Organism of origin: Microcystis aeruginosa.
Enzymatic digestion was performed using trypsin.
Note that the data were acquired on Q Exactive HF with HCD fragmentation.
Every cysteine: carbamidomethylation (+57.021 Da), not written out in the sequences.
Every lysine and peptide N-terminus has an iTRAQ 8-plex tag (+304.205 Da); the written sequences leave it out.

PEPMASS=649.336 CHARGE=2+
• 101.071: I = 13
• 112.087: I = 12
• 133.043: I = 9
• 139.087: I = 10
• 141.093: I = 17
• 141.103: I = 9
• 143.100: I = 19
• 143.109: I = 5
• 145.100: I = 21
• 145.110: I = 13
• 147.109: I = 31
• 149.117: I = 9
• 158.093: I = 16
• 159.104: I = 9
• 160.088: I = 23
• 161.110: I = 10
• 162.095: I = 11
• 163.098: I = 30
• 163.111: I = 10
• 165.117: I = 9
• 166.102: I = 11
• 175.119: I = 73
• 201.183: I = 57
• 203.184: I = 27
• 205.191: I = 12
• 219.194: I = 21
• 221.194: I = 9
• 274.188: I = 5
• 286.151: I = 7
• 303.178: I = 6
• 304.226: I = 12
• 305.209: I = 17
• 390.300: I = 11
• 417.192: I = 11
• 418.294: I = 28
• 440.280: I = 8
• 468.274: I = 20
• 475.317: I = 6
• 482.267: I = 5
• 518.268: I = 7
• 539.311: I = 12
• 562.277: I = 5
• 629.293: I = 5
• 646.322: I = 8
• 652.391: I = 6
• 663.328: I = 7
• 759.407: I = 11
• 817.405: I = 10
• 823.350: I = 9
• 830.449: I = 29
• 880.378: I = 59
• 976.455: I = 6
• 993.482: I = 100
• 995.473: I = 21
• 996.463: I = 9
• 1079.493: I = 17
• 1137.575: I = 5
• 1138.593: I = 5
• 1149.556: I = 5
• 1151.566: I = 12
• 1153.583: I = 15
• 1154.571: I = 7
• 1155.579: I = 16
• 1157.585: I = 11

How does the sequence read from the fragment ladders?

With a charge of 2+, the precursor at m/z 649.336 amounts to 1296.657 Da as a neutral molecule.

y ions, from the C-terminus, starting at water plus a proton (19.018):
y1 175.119: +156.101 = R
y2 274.188: +99.069 = V
y4 562.277: +288.089 = a gap that could be C(+57.02) + Q
y5 663.328: +101.051 = T
y6 823.350: +160.022 = C(+57.02)
y7 880.378: +57.028 = G
Remaining mass between the last y ion and MH+: 417.29 = L/I with the terminal +304.21

b-ion ladder, read starting at the N-terminus, from a single proton (1.007):
b1 418.294: +417.287 = L/I with the terminal +304.21
b2 475.317: +57.023 = G

Result: LGCT<288.089>VR, incomplete where a mass is shown. Mass does not tell L from I, so L stands for either.

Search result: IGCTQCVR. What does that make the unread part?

288.089: QC(+57.02), 288.089 by calculation
The peptide's calculated mass is 1296.659 Da.

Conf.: 99%
Peak identities: 101.07 [Q immonium] | 112.09 [R-NH3 immonium] | 133.04 [C(cam) immonium] | 158.09 [y1-NH3] | 175.12 [y1] | 274.19 [y2] | 390.30 [a1] | 417.19 [y3-NH3] | 418.29 [b1] | 475.32 [b2] | 562.28 [y4] | 663.33 [y5] | 823.35 [y6] | 880.38 [y7]